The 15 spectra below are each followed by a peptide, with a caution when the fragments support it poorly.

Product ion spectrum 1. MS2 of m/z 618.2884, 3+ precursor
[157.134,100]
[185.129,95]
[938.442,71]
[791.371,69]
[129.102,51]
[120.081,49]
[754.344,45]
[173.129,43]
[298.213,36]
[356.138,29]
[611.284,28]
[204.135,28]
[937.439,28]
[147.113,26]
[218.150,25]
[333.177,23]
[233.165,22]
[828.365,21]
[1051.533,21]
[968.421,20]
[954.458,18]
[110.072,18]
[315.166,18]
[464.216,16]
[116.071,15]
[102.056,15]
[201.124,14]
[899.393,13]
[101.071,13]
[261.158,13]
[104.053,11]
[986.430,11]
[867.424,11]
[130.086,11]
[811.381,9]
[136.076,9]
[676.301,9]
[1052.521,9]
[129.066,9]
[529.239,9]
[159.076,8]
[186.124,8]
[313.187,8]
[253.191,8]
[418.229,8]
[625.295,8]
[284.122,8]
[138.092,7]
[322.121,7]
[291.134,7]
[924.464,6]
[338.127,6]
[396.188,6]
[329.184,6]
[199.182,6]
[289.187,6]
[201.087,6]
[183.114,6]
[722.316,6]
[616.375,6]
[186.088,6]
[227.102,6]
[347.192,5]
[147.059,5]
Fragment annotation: 147.113: y1 +K; 204.135: y2 +G; 333.177: y3 +E; 464.216: y4 +M; 611.284: y5 +F; 754.344: y6 +E(me); 867.424: y7 +L; 954.458: y8 +S; 356.138: b3 +MSH; 828.365: b9; 899.393: b10 +A; 986.430: b11 +S; 129.102: y1-H2O; 130.086: y1-NH3; 186.124: y2-H2O; 315.166: y3-H2O; 937.439: y8-NH3; 338.127: b3-H2O; 968.421: b11-H2O; 186.088: int GGA; 329.184: int GASL; 102.056: imm E; 104.053: imm M; 110.072: imm H; 120.081: imm F
ID: MSHISTGGGASLE(me)FMEGK
Est. probability: 90%
Formula: C78H125N21O27S2
Precursor error: -3.3 ppm
Explained intensity: 42%
Backbone bonds with an ion: 10 of 17
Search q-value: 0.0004
Protein: Phosphoglycerate kinase (pgk, P40924)
Protein positions: 366-383

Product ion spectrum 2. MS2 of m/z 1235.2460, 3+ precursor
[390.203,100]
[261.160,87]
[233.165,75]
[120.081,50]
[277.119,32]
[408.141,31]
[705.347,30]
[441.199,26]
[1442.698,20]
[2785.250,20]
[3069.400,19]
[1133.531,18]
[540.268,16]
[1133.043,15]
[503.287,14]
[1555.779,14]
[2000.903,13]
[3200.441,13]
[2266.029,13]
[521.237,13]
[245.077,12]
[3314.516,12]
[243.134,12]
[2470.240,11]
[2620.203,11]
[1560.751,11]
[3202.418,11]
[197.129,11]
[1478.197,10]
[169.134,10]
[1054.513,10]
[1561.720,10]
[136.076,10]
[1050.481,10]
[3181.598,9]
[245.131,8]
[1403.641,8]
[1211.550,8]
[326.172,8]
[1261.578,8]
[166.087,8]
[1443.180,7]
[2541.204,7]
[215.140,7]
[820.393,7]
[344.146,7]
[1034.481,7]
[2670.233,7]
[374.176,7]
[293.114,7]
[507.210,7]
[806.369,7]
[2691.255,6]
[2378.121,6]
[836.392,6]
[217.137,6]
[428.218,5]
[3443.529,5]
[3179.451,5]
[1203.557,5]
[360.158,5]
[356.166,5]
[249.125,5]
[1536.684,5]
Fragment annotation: 166.087: y1 +F; 705.347: y6; 836.392: y7 +M; 1211.550: y10 +PFM; 1133.043: y19++; 2378.121: y20 +I; 2541.204: y21 +Y; 2670.233: y22 +E; 2785.250: y23 +D; 1442.698: y24++ +V; 1478.197: y25++ +A; 3314.516: y28 +LMD; 3443.529: y29 +E; 261.160: b2 +IF; 390.203: b3 +E; 503.287: b4 +L; 820.393: b7 +MDA; 1034.481: b9 +VD; 233.165: a2; 169.134: int PV-CO; 197.129: int PV; 215.140: int EL-CO; 217.137: int LM-CO; 243.134: int EL; 245.077: int DE; 245.131: int LM; 249.125: int FE-CO; 277.119: int FE; 293.114: int EY; 326.172: int PVE; 344.146: int VDE; 356.166: int ELM-H2O; 360.158: int LMD; 374.176: int ELM; 408.141: int DEY; 441.199: int PVED; 507.210: int VDEY; 540.268: int PVEDV; 120.081: imm F; 136.076: imm Y
ID: IFELMDAVDEYIPTPERDTEKPFMMPVEDVF
Est. probability: 90%
Formula: C168H251N35O53S3
Precursor error: -0.6 ppm
Explained intensity: 75%
Backbone bonds with an ion: 14 of 30
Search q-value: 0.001
Protein: Elongation factor Tu (tuf, P33166)
Protein positions: 190-220

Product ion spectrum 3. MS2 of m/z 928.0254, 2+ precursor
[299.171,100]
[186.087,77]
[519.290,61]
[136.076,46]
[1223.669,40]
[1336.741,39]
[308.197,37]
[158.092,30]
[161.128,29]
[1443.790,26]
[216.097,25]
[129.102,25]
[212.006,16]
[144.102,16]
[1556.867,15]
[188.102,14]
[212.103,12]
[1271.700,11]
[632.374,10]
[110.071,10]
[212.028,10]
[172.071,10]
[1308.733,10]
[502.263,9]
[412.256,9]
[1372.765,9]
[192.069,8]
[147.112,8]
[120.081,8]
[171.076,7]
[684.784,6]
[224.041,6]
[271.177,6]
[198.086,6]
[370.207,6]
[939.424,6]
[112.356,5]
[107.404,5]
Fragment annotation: no ion series assigned
ID: unknown

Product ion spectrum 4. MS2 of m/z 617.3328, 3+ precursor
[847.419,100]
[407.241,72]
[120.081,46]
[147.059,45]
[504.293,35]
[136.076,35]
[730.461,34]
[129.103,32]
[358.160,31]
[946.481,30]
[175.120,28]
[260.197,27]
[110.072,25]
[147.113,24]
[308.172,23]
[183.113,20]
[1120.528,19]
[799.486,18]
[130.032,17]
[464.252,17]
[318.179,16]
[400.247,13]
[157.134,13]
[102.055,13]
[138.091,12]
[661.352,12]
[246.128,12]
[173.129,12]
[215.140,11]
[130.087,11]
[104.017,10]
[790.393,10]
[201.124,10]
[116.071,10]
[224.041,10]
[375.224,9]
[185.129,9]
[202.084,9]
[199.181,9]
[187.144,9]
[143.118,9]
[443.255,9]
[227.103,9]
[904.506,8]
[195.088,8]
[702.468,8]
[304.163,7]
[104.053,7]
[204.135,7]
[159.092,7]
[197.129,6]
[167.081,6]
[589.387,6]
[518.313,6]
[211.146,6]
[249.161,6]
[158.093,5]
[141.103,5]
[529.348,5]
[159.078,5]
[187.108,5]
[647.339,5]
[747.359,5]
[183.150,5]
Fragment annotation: 175.120: y1 +R; 318.179: y2 +E[+14.0157]; 661.352: y5 +TLE; 790.393: y6 +E; 847.419: y7 +G; 946.481: y8 +V; 1120.528: y9 +C[+71.0371]; 195.088: b2 +HG; 308.172: b3 +I; 407.241: b4 +V; 504.293: b5 +P; 730.461: b7 +II; 904.506: b8 +C[+71.0371]; 158.093: y1-NH3; 702.468: a7; 183.150: int PI-CO; 187.144: int TL-CO; 197.129: int VP; 211.146: int PI; 215.140: int TL; 102.055: imm E; 110.072: imm H
ID: HGIVPIIC[+71.0371]VGETLEE[+14.0157]R
Est. probability: 15%
Could also be: HGIVPIIC[+71.0371]VGETLE[+14.0157]ER (prob. 10%); HGIVPIIC[+71.0371]VGE[+14.0157]TLEER (prob. 10%)

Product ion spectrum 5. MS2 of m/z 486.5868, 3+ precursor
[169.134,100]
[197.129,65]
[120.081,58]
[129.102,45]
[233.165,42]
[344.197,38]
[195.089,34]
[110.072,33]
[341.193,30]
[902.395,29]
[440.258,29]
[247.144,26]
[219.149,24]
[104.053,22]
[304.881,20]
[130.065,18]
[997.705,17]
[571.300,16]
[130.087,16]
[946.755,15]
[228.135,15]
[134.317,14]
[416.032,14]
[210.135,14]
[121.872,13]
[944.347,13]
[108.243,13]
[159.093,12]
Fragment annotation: 341.193: y3 +GHK; 440.258: y4 +V; 571.300: y5 +M; 902.395: y8 +SED; 197.129: b2 +VP; 129.102: y1-H2O; 130.087: y1-NH3; 169.134: a2; 195.089: int GH; 219.149: int VF-CO; 247.144: int VF; 344.197: int PVF; 104.053: imm M; 110.072: imm H; 120.081: imm F
ID: VPVFISEDMVGHK
Est. probability: 90%
Formula: C66H104N16O19S
Precursor error: +0.1 ppm
Explained intensity: 72%
Backbone bonds with an ion: 5 of 12
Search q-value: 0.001
Protein: Small ribosomal subunit protein uS19 (rpsS, P21476)
Protein positions: 58-70

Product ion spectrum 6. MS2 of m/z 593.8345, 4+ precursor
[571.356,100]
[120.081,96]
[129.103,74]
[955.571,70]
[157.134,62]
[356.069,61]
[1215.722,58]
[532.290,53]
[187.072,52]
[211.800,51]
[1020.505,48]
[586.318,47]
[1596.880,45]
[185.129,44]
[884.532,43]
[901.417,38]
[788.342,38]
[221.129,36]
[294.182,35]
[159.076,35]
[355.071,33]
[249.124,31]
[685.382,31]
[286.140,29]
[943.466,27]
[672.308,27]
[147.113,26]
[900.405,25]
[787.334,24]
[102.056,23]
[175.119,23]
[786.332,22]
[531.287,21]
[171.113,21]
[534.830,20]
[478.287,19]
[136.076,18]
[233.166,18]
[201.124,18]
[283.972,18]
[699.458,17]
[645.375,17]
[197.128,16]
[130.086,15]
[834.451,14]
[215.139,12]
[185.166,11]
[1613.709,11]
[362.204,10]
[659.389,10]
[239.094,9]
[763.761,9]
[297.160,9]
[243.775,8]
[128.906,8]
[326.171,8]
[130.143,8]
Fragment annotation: 175.119: y1 +R; 571.356: y5; 699.458: y6 +K; 884.532: y8 +GQ; 955.571: y9 +A; 478.287: y9++; 534.830: y10++ +I; 1215.722: y11 +F; 586.318: b6; 685.382: b7 +V; 943.466: b9 +EE; 102.056: imm E; 120.081: imm F
ID: KAIDSAVEELTFIAGQKPVVTR
Est. probability: 90%
Formula: C106H178N28O33
Precursor error: -0.9 ppm
Explained intensity: 33%
Backbone bonds with an ion: 10 of 21
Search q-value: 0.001
Protein: Large ribosomal subunit protein uL5 (rplE, P12877)
Protein positions: 48-69

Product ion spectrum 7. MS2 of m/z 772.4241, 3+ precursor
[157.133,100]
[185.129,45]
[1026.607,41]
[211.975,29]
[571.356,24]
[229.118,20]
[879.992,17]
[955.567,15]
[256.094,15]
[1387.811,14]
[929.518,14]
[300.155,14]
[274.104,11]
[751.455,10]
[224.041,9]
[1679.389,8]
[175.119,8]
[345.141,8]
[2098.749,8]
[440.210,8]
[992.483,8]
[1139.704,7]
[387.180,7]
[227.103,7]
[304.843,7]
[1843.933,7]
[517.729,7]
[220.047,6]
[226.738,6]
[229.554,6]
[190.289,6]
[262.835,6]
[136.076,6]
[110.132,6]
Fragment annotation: 955.567: y9; 1026.607: y10 +A; 1387.811: y13 +TFI; 879.992: y16++ +EEL; 929.518: y17++ +V; 185.129: b2 +AI; 300.155: b3 +D; 440.210: b5-H2O; 157.133: a2; 229.118: int ID; 256.094: int DSA-H2O; 274.104: int DSA
ID: AIDSAVEELTFIAGQKPVVTRA
Est. probability: 90%
Formula: C103H171N27O33
Precursor error: -1.2 ppm
Explained intensity: 62%
Backbone bonds with an ion: 7 of 21
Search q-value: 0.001
Protein: Large ribosomal subunit protein uL5 (rplE, P12877)
Protein positions: 49-70

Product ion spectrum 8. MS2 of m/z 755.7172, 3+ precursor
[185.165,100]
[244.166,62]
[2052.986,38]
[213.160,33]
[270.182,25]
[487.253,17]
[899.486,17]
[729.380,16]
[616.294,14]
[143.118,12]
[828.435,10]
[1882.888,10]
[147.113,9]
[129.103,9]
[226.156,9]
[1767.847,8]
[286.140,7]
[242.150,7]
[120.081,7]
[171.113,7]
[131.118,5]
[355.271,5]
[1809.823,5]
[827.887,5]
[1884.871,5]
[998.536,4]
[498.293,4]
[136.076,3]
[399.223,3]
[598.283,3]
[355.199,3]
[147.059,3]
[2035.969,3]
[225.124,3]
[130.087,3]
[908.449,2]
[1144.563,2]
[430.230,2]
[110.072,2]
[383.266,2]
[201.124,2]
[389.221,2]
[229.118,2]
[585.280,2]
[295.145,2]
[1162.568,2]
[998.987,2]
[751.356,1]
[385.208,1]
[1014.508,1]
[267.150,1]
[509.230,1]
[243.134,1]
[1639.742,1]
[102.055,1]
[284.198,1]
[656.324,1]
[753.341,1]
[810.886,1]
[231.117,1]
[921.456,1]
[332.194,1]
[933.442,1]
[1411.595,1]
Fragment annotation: no ion series assigned
ID: no peptide assigned

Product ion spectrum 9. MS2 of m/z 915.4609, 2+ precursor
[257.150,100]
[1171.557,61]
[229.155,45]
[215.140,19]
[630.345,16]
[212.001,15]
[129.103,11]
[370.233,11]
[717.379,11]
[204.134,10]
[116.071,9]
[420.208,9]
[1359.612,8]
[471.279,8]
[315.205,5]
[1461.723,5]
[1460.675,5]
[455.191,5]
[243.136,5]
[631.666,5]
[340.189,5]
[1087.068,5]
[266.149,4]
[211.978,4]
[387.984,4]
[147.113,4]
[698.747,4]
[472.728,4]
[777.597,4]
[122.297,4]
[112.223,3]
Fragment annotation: 147.113: y1 +K; 204.134: y2 +G; 420.208: y4 +SE; 630.345: y6 +PL; 717.379: y7 +S; 1171.557: y11; 1460.675: y14 +TST; 257.150: b2 +LE(me); 370.233: b3 +I; 471.279: b4 +T; 129.103: y1-H2O; 229.155: a2; 215.140: int IT; 455.191: int PNQD
ID: LE(me)ITSTPNQDSPLSEGK
Est. probability: 90%
Formula: C77H128N20O31
Precursor error: +1.0 ppm
Explained intensity: 77%
Backbone bonds with an ion: 9 of 16
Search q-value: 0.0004
Protein: Superoxide dismutase [Mn] (sodA, P54375)
Protein positions: 141-157

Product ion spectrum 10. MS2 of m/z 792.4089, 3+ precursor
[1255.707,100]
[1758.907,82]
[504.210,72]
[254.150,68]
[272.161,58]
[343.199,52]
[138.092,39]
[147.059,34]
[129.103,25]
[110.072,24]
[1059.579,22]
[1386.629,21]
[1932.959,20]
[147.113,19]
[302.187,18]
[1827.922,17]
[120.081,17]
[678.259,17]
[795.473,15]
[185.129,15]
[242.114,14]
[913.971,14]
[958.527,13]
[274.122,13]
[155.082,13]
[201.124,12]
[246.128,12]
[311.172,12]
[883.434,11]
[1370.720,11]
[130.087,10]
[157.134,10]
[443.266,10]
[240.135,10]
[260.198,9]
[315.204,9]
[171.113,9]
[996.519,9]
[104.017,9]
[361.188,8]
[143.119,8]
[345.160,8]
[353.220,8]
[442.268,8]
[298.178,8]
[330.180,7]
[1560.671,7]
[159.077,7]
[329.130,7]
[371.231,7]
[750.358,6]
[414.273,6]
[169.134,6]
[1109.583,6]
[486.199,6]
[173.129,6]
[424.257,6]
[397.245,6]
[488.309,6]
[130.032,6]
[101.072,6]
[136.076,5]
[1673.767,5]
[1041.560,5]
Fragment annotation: 147.113: y1 +K; 260.198: y2 +I; 488.309: y4 +DI; 795.473: y7 +GHL; 1059.579: y9 +TY; 1255.707: y11 +PV; 1758.907: y16; 1932.959: y17 +C[+71.0371]; 159.077: b2 +AS; 272.161: b3 +I; 343.199: b4 +A; 442.268: b5 +V; 129.103: y1-H2O; 130.087: y1-NH3; 254.150: b3-H2O; 424.257: b5-H2O; 315.204: a4; 414.273: a5; 143.119: int AV-CO; 155.082: int PG; 157.134: int IA-CO; 171.113: int AV; 173.129: int SI-CO; 185.129: int IA; 201.124: int SI; 242.114: int PGS; 246.128: int VC[+71.0371]-CO; 274.122: int VC[+71.0371]; 298.178: int PVT; 329.130: int C[+71.0371]PG; 345.160: int AVC[+71.0371]; 371.231: int SIAV; 504.210: int PGSFD; 110.072: imm H; 120.081: imm F; 136.076: imm Y
ID: ASIAVC[+71.0371]PGSFDPVTYGHLDIIK selected as M+1
Est. probability: 90%
Protein: Phosphopantetheine adenylyltransferase (coaD, O34797)
Protein positions: 2-23

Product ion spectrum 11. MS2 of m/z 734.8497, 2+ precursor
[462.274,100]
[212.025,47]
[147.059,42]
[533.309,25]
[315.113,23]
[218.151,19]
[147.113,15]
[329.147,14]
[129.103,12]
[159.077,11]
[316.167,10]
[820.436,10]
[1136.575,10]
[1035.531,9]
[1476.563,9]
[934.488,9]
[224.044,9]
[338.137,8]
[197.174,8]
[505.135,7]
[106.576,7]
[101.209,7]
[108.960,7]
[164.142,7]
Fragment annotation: 147.113: y1 +K; 218.151: y2 +A; 462.274: y4 +PF; 533.309: y5 +A; 820.436: y7 +C[+71.0371]L; 934.488: y8 +N; 1035.531: y9 +T; 1136.575: y10 +T; 159.077: b2 +AS; 129.103: y1-H2O; 315.113: b3-H2O; 316.167: int APF
ID: ASC[+71.0371]TTNC[+71.0371]LAPFAK
Est. probability: 90%
Protein: Glyceraldehyde-3-phosphate dehydrogenase 1 (gapA, P09124)
Protein positions: 150-162

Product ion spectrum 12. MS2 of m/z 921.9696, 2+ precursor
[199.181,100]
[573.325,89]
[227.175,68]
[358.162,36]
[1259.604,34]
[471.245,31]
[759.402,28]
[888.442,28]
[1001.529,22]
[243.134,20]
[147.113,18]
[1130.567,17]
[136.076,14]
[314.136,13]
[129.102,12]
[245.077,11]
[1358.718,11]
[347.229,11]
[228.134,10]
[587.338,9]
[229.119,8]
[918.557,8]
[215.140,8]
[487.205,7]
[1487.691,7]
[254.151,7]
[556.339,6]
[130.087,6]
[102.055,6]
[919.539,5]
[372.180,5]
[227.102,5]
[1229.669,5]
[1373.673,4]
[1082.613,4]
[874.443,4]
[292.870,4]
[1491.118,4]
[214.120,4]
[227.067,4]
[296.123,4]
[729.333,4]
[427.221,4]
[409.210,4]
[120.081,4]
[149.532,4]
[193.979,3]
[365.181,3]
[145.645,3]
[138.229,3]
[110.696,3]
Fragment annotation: no ion series assigned
ID: not identified

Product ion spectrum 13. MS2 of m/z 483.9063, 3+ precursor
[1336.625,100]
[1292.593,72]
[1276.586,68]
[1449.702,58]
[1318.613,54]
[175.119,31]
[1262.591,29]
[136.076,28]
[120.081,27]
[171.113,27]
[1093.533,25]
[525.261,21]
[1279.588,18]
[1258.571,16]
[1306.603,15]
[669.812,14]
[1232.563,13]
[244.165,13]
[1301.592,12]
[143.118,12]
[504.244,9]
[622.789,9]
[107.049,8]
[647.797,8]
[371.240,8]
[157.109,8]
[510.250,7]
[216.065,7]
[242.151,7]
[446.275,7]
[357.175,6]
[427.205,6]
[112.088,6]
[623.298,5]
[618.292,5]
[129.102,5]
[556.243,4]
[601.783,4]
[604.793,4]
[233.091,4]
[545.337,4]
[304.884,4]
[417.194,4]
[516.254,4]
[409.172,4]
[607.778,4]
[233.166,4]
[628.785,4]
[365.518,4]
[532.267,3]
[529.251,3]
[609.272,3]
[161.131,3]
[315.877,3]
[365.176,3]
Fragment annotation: no ion series assigned
ID: unidentified

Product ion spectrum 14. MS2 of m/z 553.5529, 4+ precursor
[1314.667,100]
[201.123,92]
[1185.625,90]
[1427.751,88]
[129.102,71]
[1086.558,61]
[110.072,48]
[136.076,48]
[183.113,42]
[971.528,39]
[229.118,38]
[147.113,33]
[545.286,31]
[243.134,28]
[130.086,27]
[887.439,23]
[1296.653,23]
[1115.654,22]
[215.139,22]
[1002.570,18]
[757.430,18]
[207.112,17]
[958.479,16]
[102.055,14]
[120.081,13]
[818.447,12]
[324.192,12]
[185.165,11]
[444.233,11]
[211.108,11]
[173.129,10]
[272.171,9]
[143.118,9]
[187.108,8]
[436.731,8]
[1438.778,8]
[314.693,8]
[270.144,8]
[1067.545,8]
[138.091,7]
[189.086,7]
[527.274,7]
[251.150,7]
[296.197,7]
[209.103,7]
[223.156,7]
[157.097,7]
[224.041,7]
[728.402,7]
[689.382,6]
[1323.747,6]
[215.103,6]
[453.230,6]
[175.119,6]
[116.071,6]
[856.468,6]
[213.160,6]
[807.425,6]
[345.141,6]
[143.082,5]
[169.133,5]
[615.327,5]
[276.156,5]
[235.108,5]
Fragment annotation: 147.113: y1 +K; 1002.570: y8; 1115.654: y9 +I; 1323.747: y11 +AH; 1438.778: y12 +D; 444.233: b4; 545.286: b5 +T; 887.439: b8 +LND; 958.479: b9 +A; 129.102: y1-H2O; 130.086: y1-NH3; 527.274: b5-H2O; 110.072: imm H; 120.081: imm F
ID: VRGMTLNDAHIFVRPDQIK selected as M+1
Est. probability: 90%
Formula: C97H160N30O27S
Explained intensity: 26%
Backbone bonds with an ion: 8 of 18
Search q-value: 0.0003
Protein: Threonine--tRNA ligase 1 (thrS, P18255)
Protein positions: 380-398

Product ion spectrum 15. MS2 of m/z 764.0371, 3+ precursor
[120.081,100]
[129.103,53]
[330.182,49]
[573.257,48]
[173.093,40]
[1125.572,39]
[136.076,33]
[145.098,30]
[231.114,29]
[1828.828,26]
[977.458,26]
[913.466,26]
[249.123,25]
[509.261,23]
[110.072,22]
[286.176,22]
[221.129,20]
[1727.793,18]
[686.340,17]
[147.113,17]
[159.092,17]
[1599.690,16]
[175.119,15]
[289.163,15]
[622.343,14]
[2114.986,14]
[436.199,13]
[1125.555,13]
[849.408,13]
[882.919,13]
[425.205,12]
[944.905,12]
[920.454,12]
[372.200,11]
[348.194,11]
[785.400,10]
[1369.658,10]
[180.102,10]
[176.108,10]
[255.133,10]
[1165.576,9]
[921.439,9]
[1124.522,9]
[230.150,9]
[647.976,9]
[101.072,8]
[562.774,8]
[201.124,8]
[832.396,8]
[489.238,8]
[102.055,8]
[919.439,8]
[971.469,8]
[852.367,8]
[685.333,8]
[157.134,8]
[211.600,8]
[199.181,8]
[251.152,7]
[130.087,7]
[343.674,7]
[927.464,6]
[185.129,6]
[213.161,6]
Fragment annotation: 175.119: y1 +R; 289.163: y3 +GG; 436.199: y4 +M(ox); 573.257: y5 +H; 686.340: y6 +L; 343.674: y6++; 849.408: y7 +Y; 425.205: y7++; 977.458: y9 +GA; 489.238: y9++; 1124.522: y10 +F; 562.774: y10++; 1599.690: y15; 1727.793: y16 +K; 1828.828: y17 +T; 971.469: y18++ +L; 647.976: y18+++; 249.123: b2 +FT; 348.194: b3 +V; 920.454: b8; 1165.576: b11 +SSA; 1369.658: b13 +FG; 685.333: b13++; 927.464: b17++; 2114.986: b20 +M(ox)GG; 372.200: y4-CH4SO; 509.261: y5-CH4SO; 622.343: y6-CH4SO; 913.466: y9-CH4SO; 231.114: b2-H2O; 330.182: b3-H2O; 221.129: a2; 201.124: int TV; 213.161: int VL; 230.150: int TK; 251.152: int LH; 110.072: imm H; 120.081: imm F; 136.076: imm Y
ID: FTVLTKDDSSAFGAYLHM(ox)GGR selected as M+1
Est. probability: 99%
Formula: C101H153N27O32S
Explained intensity: 65%
Backbone bonds with an ion: 15 of 20
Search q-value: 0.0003
Protein: Elongation factor Ts (tsf, P80700)
Protein positions: 141-161

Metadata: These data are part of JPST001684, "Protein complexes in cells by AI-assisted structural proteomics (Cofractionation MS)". Species of origin: Bacillus subtilis subsp. subtilis str. 168. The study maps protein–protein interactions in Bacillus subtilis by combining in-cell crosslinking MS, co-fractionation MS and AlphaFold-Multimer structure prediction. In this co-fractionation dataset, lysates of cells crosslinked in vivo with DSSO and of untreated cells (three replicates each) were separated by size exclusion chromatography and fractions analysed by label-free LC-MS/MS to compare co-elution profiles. Digest: trypsin. Mass spectrometer: Q Exactive.